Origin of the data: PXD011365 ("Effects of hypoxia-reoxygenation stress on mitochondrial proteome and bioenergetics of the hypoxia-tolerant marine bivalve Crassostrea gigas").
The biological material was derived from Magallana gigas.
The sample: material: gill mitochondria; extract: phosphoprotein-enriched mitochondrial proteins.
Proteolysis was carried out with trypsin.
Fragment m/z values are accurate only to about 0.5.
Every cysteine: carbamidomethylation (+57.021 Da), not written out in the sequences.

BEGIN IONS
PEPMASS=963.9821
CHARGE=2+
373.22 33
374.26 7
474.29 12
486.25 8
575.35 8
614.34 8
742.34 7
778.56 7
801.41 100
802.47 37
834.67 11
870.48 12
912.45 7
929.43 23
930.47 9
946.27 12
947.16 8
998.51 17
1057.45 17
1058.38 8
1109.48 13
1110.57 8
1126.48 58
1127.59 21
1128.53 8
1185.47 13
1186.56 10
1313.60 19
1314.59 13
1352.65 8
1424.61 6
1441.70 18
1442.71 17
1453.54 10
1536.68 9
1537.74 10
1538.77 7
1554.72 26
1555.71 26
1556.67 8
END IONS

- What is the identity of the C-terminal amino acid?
  Lysine (K).

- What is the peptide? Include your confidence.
  MQIIQQQQQPETTPEK
How sure: 99%

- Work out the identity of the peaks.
  373.22 → y3
374.26 → y3 13C
474.29 → y4
486.25 → b4
575.35 → y5
614.34 → b5
742.34 → b6
801.41 → y7
802.47 → y7 13C
834.67 → y14++
870.48 → b7
912.45 → y8-NH3
929.43 → y8
930.47 → y8 13C
998.51 → b8
1057.45 → y9
1058.38 → y9 13C
1109.48 → b9-NH3
1110.57 → b9-NH3 13C
1126.48 → b9
1127.59 → b9 13C
1185.47 → y10
1186.56 → y10 13C
1313.60 → y11
1314.59 → y11 13C
1352.65 → b11
1424.61 → y12-NH3
1441.70 → y12
1442.71 → y12 13C
1453.54 → b12
1536.68 → b13-H2O
1537.74 → b13-NH3 or y13-NH3
1554.72 → y13 or b13

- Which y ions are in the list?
  y3, y4, y5, y7, y8, y9, y10, y11, y12 and y14.

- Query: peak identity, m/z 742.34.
  The m/z 742.34 peak is b6, meaning the first 6 residues (MQIIQQ), charge 1+.

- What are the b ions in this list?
  b4, b5, b6, b7, b8, b9, b11 and b12.